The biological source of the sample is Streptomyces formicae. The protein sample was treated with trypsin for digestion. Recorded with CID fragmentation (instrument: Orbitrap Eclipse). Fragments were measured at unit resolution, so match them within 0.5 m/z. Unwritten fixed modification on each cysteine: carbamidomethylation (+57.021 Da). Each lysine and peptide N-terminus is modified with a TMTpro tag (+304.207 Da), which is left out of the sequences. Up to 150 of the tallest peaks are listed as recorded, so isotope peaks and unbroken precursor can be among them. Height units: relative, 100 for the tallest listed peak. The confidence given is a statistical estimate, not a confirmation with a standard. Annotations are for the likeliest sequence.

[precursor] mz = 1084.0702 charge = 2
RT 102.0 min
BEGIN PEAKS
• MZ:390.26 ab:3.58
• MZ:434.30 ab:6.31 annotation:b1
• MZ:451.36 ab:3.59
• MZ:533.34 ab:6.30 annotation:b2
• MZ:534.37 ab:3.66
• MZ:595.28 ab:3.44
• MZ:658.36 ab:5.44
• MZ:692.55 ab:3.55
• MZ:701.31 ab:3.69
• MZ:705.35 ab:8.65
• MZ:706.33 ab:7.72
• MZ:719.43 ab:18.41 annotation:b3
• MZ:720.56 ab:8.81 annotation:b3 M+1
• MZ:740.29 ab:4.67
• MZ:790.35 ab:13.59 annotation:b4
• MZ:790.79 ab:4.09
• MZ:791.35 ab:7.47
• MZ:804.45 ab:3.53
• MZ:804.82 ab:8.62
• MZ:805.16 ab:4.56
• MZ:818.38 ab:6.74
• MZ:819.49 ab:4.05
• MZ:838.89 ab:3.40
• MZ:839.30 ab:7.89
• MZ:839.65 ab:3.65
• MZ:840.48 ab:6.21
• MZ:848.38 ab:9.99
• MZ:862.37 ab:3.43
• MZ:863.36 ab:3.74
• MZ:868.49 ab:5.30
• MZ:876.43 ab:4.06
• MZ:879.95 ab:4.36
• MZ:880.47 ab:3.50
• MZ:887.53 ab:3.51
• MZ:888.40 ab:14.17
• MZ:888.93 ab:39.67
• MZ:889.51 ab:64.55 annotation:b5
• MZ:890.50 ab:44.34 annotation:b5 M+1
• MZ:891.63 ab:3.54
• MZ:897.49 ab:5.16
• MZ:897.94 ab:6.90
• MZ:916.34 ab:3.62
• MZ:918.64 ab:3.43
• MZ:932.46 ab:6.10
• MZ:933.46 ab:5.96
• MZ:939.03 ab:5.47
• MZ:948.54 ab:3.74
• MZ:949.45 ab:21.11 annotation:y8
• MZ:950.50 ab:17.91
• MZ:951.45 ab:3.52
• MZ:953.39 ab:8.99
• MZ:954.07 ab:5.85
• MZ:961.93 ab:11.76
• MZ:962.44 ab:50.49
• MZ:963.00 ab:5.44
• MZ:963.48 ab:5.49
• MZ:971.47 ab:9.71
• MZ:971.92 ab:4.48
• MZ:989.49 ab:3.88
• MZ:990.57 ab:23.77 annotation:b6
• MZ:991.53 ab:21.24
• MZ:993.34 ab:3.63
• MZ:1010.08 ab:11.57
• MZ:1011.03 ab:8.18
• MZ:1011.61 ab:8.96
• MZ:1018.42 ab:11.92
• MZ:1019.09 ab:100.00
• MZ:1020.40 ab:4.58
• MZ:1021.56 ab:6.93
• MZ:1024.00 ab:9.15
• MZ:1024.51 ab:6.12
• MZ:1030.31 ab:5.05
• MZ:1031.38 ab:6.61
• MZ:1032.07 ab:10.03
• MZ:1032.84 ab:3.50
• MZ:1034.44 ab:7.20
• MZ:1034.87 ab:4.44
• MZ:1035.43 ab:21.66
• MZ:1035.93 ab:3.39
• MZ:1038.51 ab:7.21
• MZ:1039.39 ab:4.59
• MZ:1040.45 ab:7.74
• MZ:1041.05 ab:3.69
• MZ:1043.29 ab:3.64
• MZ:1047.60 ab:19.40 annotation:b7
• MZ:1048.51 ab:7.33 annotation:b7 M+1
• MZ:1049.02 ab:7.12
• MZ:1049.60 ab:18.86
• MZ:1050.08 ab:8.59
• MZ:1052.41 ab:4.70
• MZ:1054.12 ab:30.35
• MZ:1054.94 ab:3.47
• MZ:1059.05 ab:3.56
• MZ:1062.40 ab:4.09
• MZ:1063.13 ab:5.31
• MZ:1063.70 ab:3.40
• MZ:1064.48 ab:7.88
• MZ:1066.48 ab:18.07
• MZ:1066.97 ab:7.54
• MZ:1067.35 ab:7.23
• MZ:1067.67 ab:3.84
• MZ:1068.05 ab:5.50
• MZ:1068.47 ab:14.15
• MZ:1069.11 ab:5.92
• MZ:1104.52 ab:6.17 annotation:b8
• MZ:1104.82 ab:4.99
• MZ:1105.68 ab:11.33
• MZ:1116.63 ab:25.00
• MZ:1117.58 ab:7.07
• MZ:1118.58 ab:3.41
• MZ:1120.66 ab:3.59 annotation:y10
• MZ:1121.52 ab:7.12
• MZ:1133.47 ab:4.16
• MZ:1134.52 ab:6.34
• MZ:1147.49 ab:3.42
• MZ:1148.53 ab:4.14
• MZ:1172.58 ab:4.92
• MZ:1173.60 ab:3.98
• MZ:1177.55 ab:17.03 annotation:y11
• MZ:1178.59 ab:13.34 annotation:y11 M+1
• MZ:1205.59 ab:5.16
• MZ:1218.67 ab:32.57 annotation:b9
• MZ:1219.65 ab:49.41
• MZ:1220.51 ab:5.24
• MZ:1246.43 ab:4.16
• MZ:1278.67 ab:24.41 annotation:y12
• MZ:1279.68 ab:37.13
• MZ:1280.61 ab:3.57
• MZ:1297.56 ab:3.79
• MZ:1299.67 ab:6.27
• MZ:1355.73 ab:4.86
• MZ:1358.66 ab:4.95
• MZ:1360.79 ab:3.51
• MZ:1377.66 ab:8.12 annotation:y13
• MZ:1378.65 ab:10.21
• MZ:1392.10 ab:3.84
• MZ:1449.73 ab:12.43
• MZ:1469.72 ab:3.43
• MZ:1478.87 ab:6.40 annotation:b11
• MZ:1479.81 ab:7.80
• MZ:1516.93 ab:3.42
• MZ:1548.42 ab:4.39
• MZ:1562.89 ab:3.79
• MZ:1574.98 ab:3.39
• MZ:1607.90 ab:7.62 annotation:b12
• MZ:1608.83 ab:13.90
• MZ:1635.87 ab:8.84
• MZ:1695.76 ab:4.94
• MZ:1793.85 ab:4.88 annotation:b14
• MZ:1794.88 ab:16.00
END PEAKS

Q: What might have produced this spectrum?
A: EVWAVTGGNPYESVELL
Confidence: confident

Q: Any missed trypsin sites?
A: Missed sites: 0.